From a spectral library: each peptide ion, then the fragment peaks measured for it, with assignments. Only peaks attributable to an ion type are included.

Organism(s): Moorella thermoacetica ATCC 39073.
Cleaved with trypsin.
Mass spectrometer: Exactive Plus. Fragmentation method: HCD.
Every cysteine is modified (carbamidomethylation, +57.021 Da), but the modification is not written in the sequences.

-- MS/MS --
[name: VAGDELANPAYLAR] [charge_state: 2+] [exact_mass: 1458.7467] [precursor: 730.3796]
| m/z | RelativeIntensity | ion |
| ----- | ----- | ----- |
| 101.071 | 750 | internal AG-CO |
| 102.055 | 952 | E immonium |
| 129.066 | 602 | internal AG |
| 136.075 | 2445 | Y immonium |
| 141.102 | 447 | internal PA-CO |
| 143.118 | 4211 | a2 |
| 157.133 | 808 | internal LA-CO |
| 158.092 | 538 | y1-NH3 |
| 169.097 | 477 | internal PA |
| 171.112 | 3979 | b2 |
| 173.055 | 809 | internal GD |
| 175.119 | 3862 | y1 |
| 185.128 | 665 | internal LA |
| 200.139 | 2805 | a3 |
| 210.123 | 616 | b3-H2O |
| 215.139 | 646 | internal EL-CO |
| 228.133 | 1887 | b3 |
| 243.133 | 1107 | internal EL |
| 244.092 | 1879 | internal AGD |
| 245.075 | 859 | internal DE |
| 246.156 | 1326 | y2 |
| 299.170 | 480 | internal LAN |
| 302.097 | 1654 | internal GDE |
| 343.160 | 1225 | b4 |
| 358.161 | 589 | internal DEL |
| 359.239 | 1390 | y3 |
| 373.134 | 1523 | internal AGDE |
| 415.181 | 692 | internal GDEL |
| 472.202 | 641 | b5 |
| 522.306 | 991 | y4 |
| 585.283 | 440 | b6 |
| 673.367 | 540 | y6-NH3 |
| 690.392 | 9580 | y6 |
| 787.412 | 498 | y7-NH3 |
| 804.434 | 6724 | y7 |
| 875.471 | 10000 | y8 |
| 988.555 | 3948 | y9 |
| 1117.598 | 1971 | y10 |
| 1232.619 | 865 | y11 |
| 1289.645 | 2891 | y12 |
| 1360.674 | 523 | y13 |
P(correct): 99%

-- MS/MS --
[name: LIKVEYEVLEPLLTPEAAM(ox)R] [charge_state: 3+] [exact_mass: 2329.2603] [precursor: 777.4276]
| m/z | RelativeIntensity | ion |
| ----- | ----- | ----- |
| 175.119 | 2656 | y1 |
| 199.180 | 1558 | a2 |
| 227.175 | 786 | b2 |
| 324.228 | 1782 | internal PLL |
| 340.185 | 920 | internal LEP |
| 342.203 | 557 | internal EVL |
| 345.665 | 2710 | y6 2+ |
| 357.213 | 597 | internal KVE |
| 392.179 | 612 | internal VEY |
| 396.185 | 687 | y7 2+ |
| 400.229 | 1052 | y4-CH4SO |
| 425.276 | 1289 | internal PLLT |
| 454.338 | 795 | b4 |
| 464.228 | 1179 | y4 |
| 487.782 | 605 | b8 2+ |
| 521.221 | 815 | internal VEYE |
| 548.791 | 734 | y10-H2O 2+ |
| 557.799 | 1139 | y10 2+ |
| 583.381 | 873 | b5 |
| 593.266 | 886 | y5 |
| 626.324 | 7144 | y6-CH4SO |
| 690.322 | 10000 | y6 |
| 727.373 | 4067 | y7-CH4SO |
| 791.368 | 6138 | y7 |
| 840.459 | 2932 | y8-CH4SO |
| 875.485 | 2617 | b7 |
| 904.454 | 3967 | y8 |
| 953.541 | 681 | y9-CH4SO |
| 974.555 | 3674 | b8 |
| 1017.537 | 1022 | y9 |
| 1050.594 | 5278 | y10-CH4SO |
| 1087.639 | 1382 | b9 |
| 1096.587 | 565 | y10-H2O |
| 1114.592 | 4348 | y10 |
| 1216.680 | 2283 | b10 |
| 1243.631 | 764 | y11 |
P(correct): 99%

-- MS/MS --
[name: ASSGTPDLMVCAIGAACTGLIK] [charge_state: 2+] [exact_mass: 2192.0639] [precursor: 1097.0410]
| m/z | RelativeIntensity | ion |
| ----- | ----- | ----- |
| 159.076 | 589 | b2 |
| 213.087 | 2119 | internal PD |
| 228.097 | 1385 | b3-H2O |
| 245.130 | 226 | internal LM |
| 246.108 | 824 | b3 |
| 260.196 | 841 | y2 |
| 285.120 | 654 | b4-H2O |
| 326.171 | 3821 | internal PDL |
| 333.142 | 228 | internal SSGT |
| 376.181 | 450 | a5 |
| 386.165 | 2415 | b5-H2O |
| 404.177 | 1283 | b5 |
| 430.302 | 1125 | y4 |
| 457.210 | 2377 | internal PDLM |
| 531.349 | 1528 | y5 |
| 556.279 | 1780 | internal PDLMV |
| 598.244 | 668 | b7-H2O |
| 691.379 | 2515 | y6 |
| 711.330 | 1688 | b8-H2O |
| 716.313 | 561 | internal PDLMVC |
| 762.417 | 2656 | y7 |
| 833.455 | 1630 | y8 |
| 842.369 | 1201 | b9-H2O |
| 860.377 | 723 | b9 |
| 890.474 | 10000 | y9 |
| 895.449 | 1173 | y17 2+ |
| 941.440 | 984 | b10-H2O |
| 959.454 | 229 | b10 |
| 1003.559 | 3835 | y10 |
| 1074.599 | 3188 | y11 |
| 1088.531 | 552 | precursor-NH3 2+ |
| 1216.618 | 229 | y12-H2O |
| 1217.597 | 443 | y12-NH3 |
| 1234.625 | 8569 | y12 |
| 1285.593 | 221 | b13-H2O |
| 1303.595 | 368 | b13 |
| 1333.693 | 6626 | y13 |
| 1464.736 | 4434 | y14 |
| 1577.811 | 1289 | y15 |
| 1662.734 | 369 | b17 |
| 1692.859 | 814 | y16 |
| 1789.900 | 4946 | y17 |
P(correct): 99%

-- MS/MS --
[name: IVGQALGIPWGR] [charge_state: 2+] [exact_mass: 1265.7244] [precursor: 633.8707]
| m/z | RelativeIntensity | ion |
| ----- | ----- | ----- |
| 101.071 | 1102 | Q immonium |
| 112.087 | 393 | R-NH3 immonium |
| 143.118 | 533 | internal LG-CO |
| 157.133 | 583 | internal AL-CO |
| 158.092 | 329 | y1-NH3 |
| 159.091 | 593 | W immonium |
| 171.112 | 348 | internal LG |
| 175.119 | 2408 | y1 |
| 185.130 | 598 | internal AL |
| 185.165 | 10000 | a2 |
| 186.087 | 1859 | internal GQ |
| 213.159 | 4412 | b2 |
| 232.140 | 682 | y2 |
| 242.149 | 400 | internal ALG |
| 257.124 | 2156 | internal GQA |
| 268.164 | 322 | internal GIP |
| 270.181 | 616 | b3 |
| 284.139 | 594 | internal PW |
| 284.196 | 301 | internal LGI |
| 285.155 | 1385 | internal VGQ |
| 355.234 | 423 | internal ALGI |
| 356.191 | 1140 | internal VGQA |
| 370.206 | 577 | internal GQAL |
| 398.239 | 416 | b4 |
| 418.217 | 347 | y3 |
| 441.283 | 487 | a5 |
| 452.247 | 515 | b5-NH3 |
| 469.276 | 1040 | b5 |
| 497.262 | 342 | y4-H2O |
| 498.242 | 1437 | y4-NH3 |
| 515.271 | 9326 | y4 |
| 622.354 | 425 | b7-NH3 |
| 628.355 | 1021 | y5 |
| 685.376 | 7759 | y6 |
| 798.459 | 5107 | y7 |
| 869.497 | 5474 | y8 |
| 980.520 | 281 | y9-NH3 |
| 997.552 | 621 | y9 |
| 1037.551 | 714 | y10-NH3 |
| 1054.577 | 8696 | y10 |
| 1153.649 | 692 | y11 |
P(correct): 99%

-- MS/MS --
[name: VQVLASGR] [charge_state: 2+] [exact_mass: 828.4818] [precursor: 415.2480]
| m/z | RelativeIntensity | ion |
| ----- | ----- | ----- |
| 72.081 | 10000 | V immonium |
| 84.045 | 372 | Q-NH3 immonium |
| 86.097 | 4697 | L/I immonium |
| 101.071 | 297 | Q immonium |
| 112.087 | 397 | R-NH3 immonium |
| 157.133 | 952 | internal LA-CO |
| 158.092 | 494 | y1-NH3 |
| 175.119 | 1506 | y1 |
| 185.129 | 251 | internal LA |
| 185.164 | 378 | internal VL-CO |
| 200.139 | 674 | a2 |
| 210.124 | 160 | b2-H2O |
| 211.107 | 2185 | b2-NH3 |
| 213.159 | 320 | internal VL |
| 215.114 | 200 | y2-NH3 |
| 228.134 | 6045 | b2 |
| 232.141 | 226 | y2 |
| 252.150 | 174 | y5 2+ |
| 302.145 | 425 | y3-NH3 |
| 319.171 | 765 | y3 |
| 327.203 | 656 | b3 |
| 356.708 | 1418 | y7-H2O 2+ |
| 373.181 | 156 | y4-NH3 |
| 390.209 | 2028 | y4 |
| 486.267 | 164 | y5-NH3 |
| 503.293 | 3647 | y5 |
| 602.361 | 6177 | y6 |
| 713.393 | 659 | y7-NH3 |
| 730.422 | 245 | y7 |
P(correct): 99%